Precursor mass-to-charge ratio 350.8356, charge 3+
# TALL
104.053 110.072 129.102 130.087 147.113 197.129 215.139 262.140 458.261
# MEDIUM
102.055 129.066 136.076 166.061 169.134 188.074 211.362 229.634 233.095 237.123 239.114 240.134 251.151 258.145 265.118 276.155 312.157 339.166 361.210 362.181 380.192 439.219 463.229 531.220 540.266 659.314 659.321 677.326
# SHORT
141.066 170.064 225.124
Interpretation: MEIHTYEK
Est. probability: 99%
Other candidates: -
Modified residues: none | Share of listed intensity explained: 49% | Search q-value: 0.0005 | Protein match: Carboxypeptidase 1 (ypwA, P50848) | Precursor neutral mass: 1049.485 Da | Stretches of unproven order: M1-I3
Fragment annotation: {"102.06": "imm. E", "104.05": "imm. M", "110.07": "imm. H", "129.10": "y1-18", "130.09": "y1-17", "136.08": "imm. Y", "147.11": "y1", "233.10": "a2", "258.15": "y2-18", "276.16": "y2", "339.17": "y5^2+", "362.18": "int(EIH-18)", "380.19": "int(EIH)", "439.22": "y3", "531.22": "int(HTYE)", "540.27": "y4", "659.31": "y5-18", "677.33": "y5"}

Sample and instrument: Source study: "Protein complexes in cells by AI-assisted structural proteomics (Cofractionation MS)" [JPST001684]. The sample material stems from Bacillus subtilis subsp. subtilis str. 168. Conditions of this sample: strain: 168. The protease used was trypsin. Mass spectrometer: Q Exactive.